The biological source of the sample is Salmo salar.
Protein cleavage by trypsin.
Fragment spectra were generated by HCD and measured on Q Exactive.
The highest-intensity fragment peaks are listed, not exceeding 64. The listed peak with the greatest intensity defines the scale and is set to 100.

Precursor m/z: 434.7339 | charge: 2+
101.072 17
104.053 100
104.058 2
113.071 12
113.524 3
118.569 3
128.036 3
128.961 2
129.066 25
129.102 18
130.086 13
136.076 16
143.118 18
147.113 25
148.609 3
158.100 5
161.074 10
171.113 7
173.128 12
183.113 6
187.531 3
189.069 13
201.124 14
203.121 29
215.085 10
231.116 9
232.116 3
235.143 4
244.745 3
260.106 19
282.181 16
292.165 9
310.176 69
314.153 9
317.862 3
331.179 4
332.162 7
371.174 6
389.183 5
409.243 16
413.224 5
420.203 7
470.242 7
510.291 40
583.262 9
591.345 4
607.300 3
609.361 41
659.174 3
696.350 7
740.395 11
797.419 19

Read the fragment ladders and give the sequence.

Precursor at m/z 434.7339 and 2+, hence neutral mass 867.453 Da.

The y ladder begins at 19.018 (water plus a proton) and is read from the C-terminus:
y1 147.113: +128.095 = K
y2 310.176: +163.063 = Y
y3 409.243: +99.067 = V
y4 510.291: +101.048 = T
y5 609.361: +99.070 = V
y6 740.395: +131.034 = M
y7 797.419: +57.024 = G
Last y ion to MH+: 71.04 = A

b series | from N-terminus | start H+ (1.007):
b? 129.066: +128.059 = a mass that would fit Q, or A + G
b? 260.106: +131.040 = M

The matched peptide reads AGMVTVYK and has a calculated mass of 867.452 Da.

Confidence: confident
Peak labels: 104.053: imm(M), 310.176: y2, 609.361: y5, 510.291: y4, 203.121: internal MV-CO, 147.113: y1, 129.066: b2, 797.419: y7, 260.106: b3, 129.102: y1-H2O, 101.072: a2, 409.243: y3, 136.076: imm(Y), 201.124: internal VT, 130.086: y1-NH3, 189.069: internal GM, 173.128: internal VT-CO, 740.395: y6, 161.074: internal GM-CO, 231.116: internal MV, 292.165: y2-H2O, 314.153: internal MVT-H2O, 332.162: internal MVT, 183.113: internal VT-H2O, 389.183: internal GMVT, 591.345: y5-H2O